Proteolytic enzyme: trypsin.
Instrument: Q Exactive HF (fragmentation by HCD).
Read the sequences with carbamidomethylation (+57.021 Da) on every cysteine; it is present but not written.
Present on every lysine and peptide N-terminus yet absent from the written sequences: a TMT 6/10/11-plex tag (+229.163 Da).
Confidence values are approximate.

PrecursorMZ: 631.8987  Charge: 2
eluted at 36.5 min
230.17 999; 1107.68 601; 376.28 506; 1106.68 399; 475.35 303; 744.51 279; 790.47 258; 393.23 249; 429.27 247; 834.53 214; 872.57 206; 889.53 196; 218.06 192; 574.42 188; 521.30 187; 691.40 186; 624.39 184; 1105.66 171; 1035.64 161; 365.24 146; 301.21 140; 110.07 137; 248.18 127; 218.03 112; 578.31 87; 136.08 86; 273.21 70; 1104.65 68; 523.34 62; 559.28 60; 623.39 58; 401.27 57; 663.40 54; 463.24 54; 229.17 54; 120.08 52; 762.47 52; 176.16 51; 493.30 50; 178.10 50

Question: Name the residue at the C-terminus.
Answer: That is lysine (K).

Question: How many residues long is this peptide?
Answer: A total of 7 residues.

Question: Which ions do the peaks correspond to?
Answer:
376.28,y_1 +K
523.34,y_2 +F
624.39,y_3 +T
834.53,y_5 +PL
301.21,b_1 +A
429.27,b_2 +Q
273.21,a_1
401.27,a_2
623.39,prec-17^2
120.08,Imm-F
230.17,tag ion

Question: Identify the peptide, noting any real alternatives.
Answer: AQPLTFK, probability 95%

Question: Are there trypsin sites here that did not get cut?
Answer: None.

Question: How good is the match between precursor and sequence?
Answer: The calculated m/z comes out at 631.8973, for an error of +2.3 ppm.